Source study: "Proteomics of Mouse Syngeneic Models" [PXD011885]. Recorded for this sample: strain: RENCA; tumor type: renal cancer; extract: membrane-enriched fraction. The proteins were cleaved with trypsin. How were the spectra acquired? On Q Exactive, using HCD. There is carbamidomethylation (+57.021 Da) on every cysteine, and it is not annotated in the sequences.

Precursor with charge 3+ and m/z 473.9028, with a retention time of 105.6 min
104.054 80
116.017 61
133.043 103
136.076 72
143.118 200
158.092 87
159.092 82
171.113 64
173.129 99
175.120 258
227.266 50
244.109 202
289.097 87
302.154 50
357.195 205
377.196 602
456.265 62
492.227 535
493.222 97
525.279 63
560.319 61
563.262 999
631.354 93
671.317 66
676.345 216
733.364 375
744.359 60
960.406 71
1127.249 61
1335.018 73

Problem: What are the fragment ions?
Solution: y1+ +R = 175.120 | y3+ +MA = 377.196 | y4+ +D = 492.227 | y5+ +A = 563.262 | y6+ +L = 676.345 | y7+ +G = 733.364 | b2+ +WG = 244.109 | b3+ +L = 357.195 | b4+ +V = 456.265 | b7+ +CAG = 744.359 | y1-NH3+ = 158.092 | int(GL-CO) = 143.118 | int(GL) = 171.113 | int(CAG) = 289.097 | Imm-M = 104.054 | Imm-C(cam) = 133.043 | Imm-W = 159.092

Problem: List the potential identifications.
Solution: WGLVCAGLADMAR
Confidence: confident

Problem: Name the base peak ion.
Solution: At m/z 563.262 the ion is y5+, which denotes the last 5 residues (ADMAR), charge 1+.

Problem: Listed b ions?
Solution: b2, b3, b4 and b7.